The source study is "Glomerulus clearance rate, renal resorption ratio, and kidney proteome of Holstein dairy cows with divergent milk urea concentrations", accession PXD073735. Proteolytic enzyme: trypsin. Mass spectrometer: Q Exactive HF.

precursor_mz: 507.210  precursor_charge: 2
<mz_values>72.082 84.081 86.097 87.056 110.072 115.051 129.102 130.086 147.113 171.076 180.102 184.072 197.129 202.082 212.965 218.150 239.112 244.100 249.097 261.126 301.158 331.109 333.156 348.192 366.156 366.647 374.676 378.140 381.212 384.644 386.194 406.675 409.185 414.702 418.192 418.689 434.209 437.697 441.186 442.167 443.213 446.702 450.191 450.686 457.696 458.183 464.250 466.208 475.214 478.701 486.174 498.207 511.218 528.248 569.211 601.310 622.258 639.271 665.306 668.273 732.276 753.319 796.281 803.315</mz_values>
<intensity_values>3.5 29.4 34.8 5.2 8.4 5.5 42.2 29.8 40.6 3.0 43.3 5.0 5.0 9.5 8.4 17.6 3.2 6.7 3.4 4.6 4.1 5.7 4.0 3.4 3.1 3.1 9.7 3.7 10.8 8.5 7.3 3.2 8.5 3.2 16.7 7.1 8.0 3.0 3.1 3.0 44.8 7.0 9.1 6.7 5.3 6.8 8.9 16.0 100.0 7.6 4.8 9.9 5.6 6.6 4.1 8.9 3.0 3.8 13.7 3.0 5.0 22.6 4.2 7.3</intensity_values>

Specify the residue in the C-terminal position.
K, that is, lysine.

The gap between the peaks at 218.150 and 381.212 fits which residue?
Difference 163.062, in line with tyrosine (Y) (residue mass 163.063).

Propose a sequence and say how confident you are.
GGSM[Oxidation]HM[Oxidation]YAK (confidence 0.90)

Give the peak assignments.
y1 +K 147.113
y2 +A 218.150
y3 +Y 381.212
y4 +M[Oxidation] 528.248
y5 +H 665.306
y5 2+ 333.156
y6 2+ +M[Oxidation] 406.675
y7 2+ +S 450.191
y8 2+ +G 478.701
b2 +GG 115.051
b3 +S 202.082
b5 +M[Oxidation]H 486.174
b7 +M[Oxidation]Y 796.281
y1-H2O 129.102
y1-NH3 130.086
y4-CH4SO 464.250
y4-NH3 511.218
y5-CH4SO 601.310
y5-CH4SO 2+ 301.158
y6-CH4SO 2+ 374.676
y7-CH4SO 2+ 418.192
y7-H2O 2+ 441.186
y8-CH4SO 2+ 446.702
b3-H2O 184.072
b4-H2O 331.109
b6-CH4SO 569.211
b7-CH4SO 732.276
b8-CH4SO 803.315
a2 87.056
a5 458.183
p-CH4SO 2+ 475.214
p-H2O 2+ 498.207
immonium K-NH3 84.081
immonium H 110.072

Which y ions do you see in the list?
y1, y2, y3, y4, y5, y6, y7 and y8.

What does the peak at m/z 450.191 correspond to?
It is y7 2+ at m/z 450.191: the last 7 residues (SMHMYAK), charge 2+.